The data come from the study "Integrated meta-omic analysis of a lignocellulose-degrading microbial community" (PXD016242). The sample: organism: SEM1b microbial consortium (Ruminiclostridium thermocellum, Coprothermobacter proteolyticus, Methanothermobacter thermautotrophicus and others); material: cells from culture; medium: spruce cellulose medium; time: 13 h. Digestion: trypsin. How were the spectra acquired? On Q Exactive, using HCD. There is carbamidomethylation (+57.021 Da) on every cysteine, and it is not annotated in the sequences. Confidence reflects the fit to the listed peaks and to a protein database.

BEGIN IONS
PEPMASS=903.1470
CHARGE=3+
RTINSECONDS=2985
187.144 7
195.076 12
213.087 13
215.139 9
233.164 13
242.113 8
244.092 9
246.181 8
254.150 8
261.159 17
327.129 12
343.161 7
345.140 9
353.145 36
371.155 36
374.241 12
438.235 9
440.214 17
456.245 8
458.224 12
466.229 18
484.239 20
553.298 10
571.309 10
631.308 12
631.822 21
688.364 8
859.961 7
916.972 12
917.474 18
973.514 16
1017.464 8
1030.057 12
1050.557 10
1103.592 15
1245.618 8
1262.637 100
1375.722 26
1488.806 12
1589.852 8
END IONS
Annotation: internal-TL-CO 187.144 | b2-H2O 213.087 | internal-TL 215.139 | internal-LF-CO 233.164 | internal-DQ 244.092 | y2 246.181 | internal-LF 261.159 | internal-DQT-H2O 327.129 | internal-DQT 345.140 | b4-H2O 371.155 | y3 374.241 | internal-LDQT 458.224 | b5-H2O 484.239 | b6-H2O 631.308 | y10++ 631.822 | y11++ 688.364 | y15++ 916.972 | y15++ isotope 917.474 | y16++ 973.514 | y17++ 1030.057 | y8 1050.557 | y18++ 1103.592 | y10-NH3 1245.618 | y10 1262.637 | y11 1375.722 | y12 1488.806 | y13 1589.852
Putative peptide: ETGTLFLLDQTLLPDEERYVQVK
Conf.: 0.99
Not ruled out: -
Modifications: none
Molecular formula: C122H195N29O40
Error: +2.8 ppm
From protein: Methylthioribose-1-phosphate isomerase (gcn, B5Y9H1)
Order not fixed by the main ion series: E1-L5, D9-Q10, P14-D15, E16-V20, V22-K23